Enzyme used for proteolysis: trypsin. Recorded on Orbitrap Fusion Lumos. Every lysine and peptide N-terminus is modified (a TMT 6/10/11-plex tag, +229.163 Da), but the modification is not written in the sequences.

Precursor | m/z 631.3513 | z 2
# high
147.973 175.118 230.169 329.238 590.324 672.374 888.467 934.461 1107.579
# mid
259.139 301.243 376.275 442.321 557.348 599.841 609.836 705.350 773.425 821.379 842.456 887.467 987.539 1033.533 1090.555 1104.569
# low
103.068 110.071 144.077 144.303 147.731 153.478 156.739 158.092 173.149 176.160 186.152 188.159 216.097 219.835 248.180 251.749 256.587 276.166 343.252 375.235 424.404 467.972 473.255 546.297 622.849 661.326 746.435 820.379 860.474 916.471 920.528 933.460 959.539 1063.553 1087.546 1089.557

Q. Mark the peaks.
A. 230.17 is tag ion, 590.32 is y5, 175.12 is y1, 672.37 is b4, 329.24 is b1, 301.24 is a1, 557.35 is b3, 705.35 is y6, 887.47 is b6, 259.14 is y2-NH3, 442.32 is b2, 773.43 is b5, 933.46 is y8, 276.17 is y2, 158.09 is y1-NH3, 375.24 is y3, 820.38 is y7

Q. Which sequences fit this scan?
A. VIDDTNVTR (99%)